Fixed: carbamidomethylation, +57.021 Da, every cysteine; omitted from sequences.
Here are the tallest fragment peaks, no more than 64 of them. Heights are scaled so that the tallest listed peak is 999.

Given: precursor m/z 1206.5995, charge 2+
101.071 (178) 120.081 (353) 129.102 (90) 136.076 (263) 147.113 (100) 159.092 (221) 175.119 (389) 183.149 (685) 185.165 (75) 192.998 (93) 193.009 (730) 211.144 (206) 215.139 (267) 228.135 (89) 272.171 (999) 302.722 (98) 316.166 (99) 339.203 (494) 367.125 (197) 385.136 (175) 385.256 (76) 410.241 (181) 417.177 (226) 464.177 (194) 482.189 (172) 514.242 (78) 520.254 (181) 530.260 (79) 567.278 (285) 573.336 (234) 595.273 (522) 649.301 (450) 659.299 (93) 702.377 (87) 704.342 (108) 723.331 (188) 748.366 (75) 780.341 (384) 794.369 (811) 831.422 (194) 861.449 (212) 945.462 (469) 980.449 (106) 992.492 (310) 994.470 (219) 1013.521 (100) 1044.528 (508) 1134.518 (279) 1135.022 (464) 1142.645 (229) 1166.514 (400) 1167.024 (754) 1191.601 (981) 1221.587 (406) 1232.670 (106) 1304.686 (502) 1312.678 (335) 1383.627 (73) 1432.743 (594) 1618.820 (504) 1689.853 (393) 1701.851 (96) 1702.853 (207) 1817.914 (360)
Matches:
* [Gln->pyro-Glu]-QEGSPIQAWQLFVNEESTIPR, probability 0.99
Modifications: cyclisation to pyroglutamate on the N-terminus
Molecular formula: C108H162N28O35
Theoretical neutral mass: 2411.1757 Da
Error: +3.6 ppm
Share of listed intensity explained: 63%
Backbone bonds with an ion: 16 of 20
From protein: Polymeric immunoglobulin receptor (PIGR, P01833)
Protein positions: 334-354
Protein's organism: Homo sapiens
Measured neutral mass: 2411.184 Da
Assignments: imm(Q) (101.071), imm(F) (120.081), imm(W) (159.092), y(1) (175.119), internal PI-CO (183.149), internal PI (211.144), internal TI (215.139), y(2) (272.171), internal PIQ (339.203), b(4)-H2O (367.125), b(4) (385.136), y(3) (385.256), internal PIQA (410.241), b(5)-H2O (464.177), b(5) (482.189), internal QAWQ (514.242), a(6) (567.278), y(5) (573.336), b(6) (595.273), y(6) (702.377), b(7) (723.331), b(8) (794.369), y(7) (831.422), y(8) (945.462), b(9) (980.449), y(9) (1044.528), y(10) (1191.601), b(11) (1221.587), y(11) (1304.686), y(12) (1432.743), y(13) (1618.820), y(14) (1689.853), y(15) (1817.914)

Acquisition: Species: Homo sapiens. Conditions of this sample: material: saliva; clinical group: healthy; fraction: 7. Method used for fragmentation: HCD.